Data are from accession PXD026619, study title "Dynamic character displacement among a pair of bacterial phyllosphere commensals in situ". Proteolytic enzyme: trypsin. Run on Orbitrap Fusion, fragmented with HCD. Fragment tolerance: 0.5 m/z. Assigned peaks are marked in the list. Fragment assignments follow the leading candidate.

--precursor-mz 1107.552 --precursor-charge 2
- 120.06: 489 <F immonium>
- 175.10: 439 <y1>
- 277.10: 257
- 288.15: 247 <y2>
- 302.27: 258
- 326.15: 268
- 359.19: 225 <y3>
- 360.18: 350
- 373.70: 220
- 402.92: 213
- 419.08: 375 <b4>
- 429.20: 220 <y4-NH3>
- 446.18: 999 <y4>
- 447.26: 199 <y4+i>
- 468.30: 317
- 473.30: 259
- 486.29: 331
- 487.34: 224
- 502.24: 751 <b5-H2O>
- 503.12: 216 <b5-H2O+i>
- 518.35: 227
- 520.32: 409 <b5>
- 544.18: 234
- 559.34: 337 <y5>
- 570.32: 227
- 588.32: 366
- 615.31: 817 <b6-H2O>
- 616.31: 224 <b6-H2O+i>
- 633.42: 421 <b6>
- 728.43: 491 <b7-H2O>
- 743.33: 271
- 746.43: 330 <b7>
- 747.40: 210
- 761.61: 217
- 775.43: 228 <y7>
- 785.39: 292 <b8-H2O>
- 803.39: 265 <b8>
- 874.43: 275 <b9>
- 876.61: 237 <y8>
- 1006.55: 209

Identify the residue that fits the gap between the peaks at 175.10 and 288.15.
That is a gap of 113.05, so it matches leucine or isoleucine (L/I) (residue mass 113.08).

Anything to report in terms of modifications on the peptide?
No modification to report.

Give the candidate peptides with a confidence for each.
{"AAFETLLGAYGDETSEISAIR": "very strong, 99%"}

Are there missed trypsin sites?
It has none.

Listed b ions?
b4, b5, b6, b7, b8 and b9.

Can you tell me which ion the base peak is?
mz=446.18; ion=y4; description=the last 4 residues (SAIR), charge 1+